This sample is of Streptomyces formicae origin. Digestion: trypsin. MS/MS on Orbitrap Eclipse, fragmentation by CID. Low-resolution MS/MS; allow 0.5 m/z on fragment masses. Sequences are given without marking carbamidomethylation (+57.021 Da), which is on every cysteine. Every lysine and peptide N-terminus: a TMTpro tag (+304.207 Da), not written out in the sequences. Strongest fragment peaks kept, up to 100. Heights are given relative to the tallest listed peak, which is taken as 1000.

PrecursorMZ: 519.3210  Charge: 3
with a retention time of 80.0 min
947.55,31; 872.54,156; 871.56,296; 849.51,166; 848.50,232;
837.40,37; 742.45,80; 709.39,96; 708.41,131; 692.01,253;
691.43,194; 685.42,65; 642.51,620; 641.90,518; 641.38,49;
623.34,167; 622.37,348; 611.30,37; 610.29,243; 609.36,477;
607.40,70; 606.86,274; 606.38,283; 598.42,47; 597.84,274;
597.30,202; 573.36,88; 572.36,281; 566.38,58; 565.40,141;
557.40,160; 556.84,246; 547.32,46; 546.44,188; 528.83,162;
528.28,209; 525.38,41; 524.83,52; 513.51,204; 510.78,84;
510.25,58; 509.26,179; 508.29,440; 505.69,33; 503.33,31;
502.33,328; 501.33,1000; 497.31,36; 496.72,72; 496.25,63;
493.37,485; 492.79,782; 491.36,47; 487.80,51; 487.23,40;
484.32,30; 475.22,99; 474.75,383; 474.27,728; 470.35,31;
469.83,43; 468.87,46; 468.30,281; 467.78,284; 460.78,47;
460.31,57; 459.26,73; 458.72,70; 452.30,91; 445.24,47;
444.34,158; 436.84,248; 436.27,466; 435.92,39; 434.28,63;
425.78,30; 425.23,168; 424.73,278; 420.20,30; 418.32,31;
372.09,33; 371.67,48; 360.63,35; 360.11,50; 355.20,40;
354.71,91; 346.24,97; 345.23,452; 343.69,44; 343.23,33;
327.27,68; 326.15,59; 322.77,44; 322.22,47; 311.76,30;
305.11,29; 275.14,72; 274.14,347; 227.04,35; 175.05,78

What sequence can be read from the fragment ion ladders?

Converting the precursor at m/z 519.3210 (3+) to neutral mass gives 1554.941 Da.

Start at 19.018 (water plus a proton) and follow the y series from the C-terminus:
y1 175.05: +156.03 = R
y2 274.14: +99.09 = V
y3 345.23: +71.09 = A
y4 444.34: +99.11 = V
y5 501.33: +56.99 = G
y6 572.36: +71.03 = A
y7 685.42: +113.06 = L/I
Delta mass, final y ion to intact peptide (MH+): 870.53 = a gap of unknown composition

With a proton (1.007) as the starting point, the b ladder from the N-terminus reads:
b1 418.32: +417.31 = L/I with the terminal +304.21
b(n) 546.44: +128.12 = a gap that could be Q, or A + G
b(n) 742.45: +196.01 = a gap that could be P + V
b(n) 871.56: +129.11 = E

Reading, N- to C-terminus: L{128.12}{196.01}ELAGVAVR (unresolved stretches are given as masses). Read L as L or I.

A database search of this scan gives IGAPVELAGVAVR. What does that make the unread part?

- GA: calculated 128.059, observed 128.12
- PV: calculated 196.121, observed 196.01
Total: 1554.942 Da calculated, 1554.941 Da from the precursor.

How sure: high
Peak annotations: 175.05: y1; 274.14: y2; 327.27: y3-H2O; 343.23: y7(2+); 345.23: y3; 418.32: b1; 436.27: b6(2+); 444.34: y4; 445.24: y4+i; 492.79: b7(2+); 501.33: y5; 502.33: y5+i; 513.51: precursor-H2O(3+); 528.28: b8(2+) or b3-H2O; 546.44: b3; 547.32: b3+i; 556.84: b9(2+); 572.36: y6; 573.36: y6+i; 606.38: b10(2+); 641.90: b11(2+); 685.42: y7; 691.43: b12(2+); 742.45: b5; 871.56: b6; 872.54: b6+i